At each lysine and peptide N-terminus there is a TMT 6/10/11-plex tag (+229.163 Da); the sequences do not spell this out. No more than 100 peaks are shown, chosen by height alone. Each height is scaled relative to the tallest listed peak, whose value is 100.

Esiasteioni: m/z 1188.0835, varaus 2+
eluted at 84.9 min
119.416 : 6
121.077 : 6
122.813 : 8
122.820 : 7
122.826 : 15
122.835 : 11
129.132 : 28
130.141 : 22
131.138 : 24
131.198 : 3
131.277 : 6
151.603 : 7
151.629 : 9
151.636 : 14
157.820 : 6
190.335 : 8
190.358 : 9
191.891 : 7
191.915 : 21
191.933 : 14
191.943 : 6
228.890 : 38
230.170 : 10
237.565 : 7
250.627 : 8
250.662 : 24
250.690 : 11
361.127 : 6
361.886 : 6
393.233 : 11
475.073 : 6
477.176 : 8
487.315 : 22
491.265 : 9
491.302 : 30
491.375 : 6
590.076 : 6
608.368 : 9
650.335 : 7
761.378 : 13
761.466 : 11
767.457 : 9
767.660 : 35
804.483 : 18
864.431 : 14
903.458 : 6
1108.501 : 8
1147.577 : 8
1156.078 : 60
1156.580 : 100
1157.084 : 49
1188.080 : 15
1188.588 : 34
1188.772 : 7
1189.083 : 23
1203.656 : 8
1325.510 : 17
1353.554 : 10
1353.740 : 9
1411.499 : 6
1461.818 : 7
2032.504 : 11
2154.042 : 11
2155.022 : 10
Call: YQEVDEDAGTSM[+15.9949]PVTMK
Estimated probability: 0.90
Competing matches: none found
Modified residues: oxidation on M12
Mass error: +3.6 ppm
Explained intensity: 46%
Backbone bonds with an ion: 6 of 16
Measured neutral mass: 2374.152 Da
Stretches of unproven order: Q2-E3, V4-D5, E6-D7, A8-M12, P13-V14, T15-K17
Interpreted peaks:
608.368 y3
804.483 y5
393.233 b1
650.335 b3
864.431 b5
1108.501 b7
1203.656 y10-64
1156.078 prec-64^2
1188.080 prec^2
230.170 intact tag
129.132 reporter ion
130.141 reporter ion
131.138 reporter ion
1156.580 prec-64^2 iso1
1157.084 prec-64^2 iso2
1188.588 prec^2 iso1
1189.083 prec^2 iso2

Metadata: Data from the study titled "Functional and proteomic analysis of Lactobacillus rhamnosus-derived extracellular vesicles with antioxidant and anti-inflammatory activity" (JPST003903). The biological source of the sample is Lacticaseibacillus rhamnosus. Conditions of this sample: strain: BS-Pro-8 (KCTC 15876BP); material: bacterial vesicles (extracellular vesicles and cell-derived vesicles, pooled); method: TMT 6-plex, nano-LC C18, Orbitrap Exploris 480; tmt channels: extracellular vesicles and cell-derived vesicles. The protease here was trypsin. MS/MS fragmentation: HCD.